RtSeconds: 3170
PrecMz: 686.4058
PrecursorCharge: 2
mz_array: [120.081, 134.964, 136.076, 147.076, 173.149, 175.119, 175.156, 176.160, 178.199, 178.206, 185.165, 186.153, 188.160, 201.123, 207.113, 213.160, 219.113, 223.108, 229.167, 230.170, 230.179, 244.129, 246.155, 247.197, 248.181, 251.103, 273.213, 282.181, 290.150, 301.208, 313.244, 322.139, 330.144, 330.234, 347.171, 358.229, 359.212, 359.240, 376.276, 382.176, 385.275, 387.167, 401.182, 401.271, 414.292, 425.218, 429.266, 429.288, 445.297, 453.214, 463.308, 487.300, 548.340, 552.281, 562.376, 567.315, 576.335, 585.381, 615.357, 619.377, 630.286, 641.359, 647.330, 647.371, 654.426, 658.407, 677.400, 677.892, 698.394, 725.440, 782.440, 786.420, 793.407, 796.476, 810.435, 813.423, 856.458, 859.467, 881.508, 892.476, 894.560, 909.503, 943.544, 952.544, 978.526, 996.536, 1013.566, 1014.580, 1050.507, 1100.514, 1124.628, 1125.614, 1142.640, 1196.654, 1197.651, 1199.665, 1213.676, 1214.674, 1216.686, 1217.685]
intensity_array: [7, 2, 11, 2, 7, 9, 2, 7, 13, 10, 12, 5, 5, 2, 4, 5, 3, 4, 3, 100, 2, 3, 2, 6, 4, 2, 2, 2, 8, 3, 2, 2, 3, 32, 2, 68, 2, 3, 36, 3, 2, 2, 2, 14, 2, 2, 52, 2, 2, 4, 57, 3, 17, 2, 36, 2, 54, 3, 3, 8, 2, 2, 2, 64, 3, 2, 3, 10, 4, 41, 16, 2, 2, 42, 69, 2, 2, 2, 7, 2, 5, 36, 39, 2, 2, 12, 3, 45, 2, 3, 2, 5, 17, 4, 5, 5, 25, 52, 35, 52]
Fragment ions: y1 376.276 | y2 463.308 | y3 562.376 | y4 725.440 | y5 796.476 | y6 943.544 | y7 1014.580 | b1 358.229 | b2 429.266 | b3 576.335 | b4 647.371 | b5 810.435 | b6 909.503 | b7 996.536 | y2-H2O 445.297 | b5-NH3 793.407 | b6-NH3 892.476 | b7-H2O 978.526 | a1 330.234 | a2 401.271 | a3 548.340 | a4 619.377 | a5 782.440 | a6 881.508 | prec-H2O 2+ 677.400 | prec-NH3 2+ 677.892 | internal AF 219.113 | internal AFA 290.150 | internal FAY 382.176 | internal AFAY 453.214 | imm(F) 120.081 | imm(Y) 136.076 | tag ion 230.170
What it could be:
1. [+229.1629]-QAFAYVSK[+229.1629] - almost certain, 99%
Elemental formula: C59[13C]8H104N12[15N]2O16
Precursor mass error: +0.5 ppm
Explained intensity: 70%
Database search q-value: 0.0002
Protein's organism: Mus musculus

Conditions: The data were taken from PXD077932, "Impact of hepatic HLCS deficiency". Material from Mus musculus was analysed. Sample details: run type: fraction series; material: liver; genotype: Hlcs floxed; time: 24 h fasted; tmt mix: eGFP-injected control and iCre-injected Hlcs liver knockout; fraction: 11. Peptides were produced with trypsin as the protease. For these measurements the instrument was Orbitrap Fusion Lumos and fragmentation was done by HCD.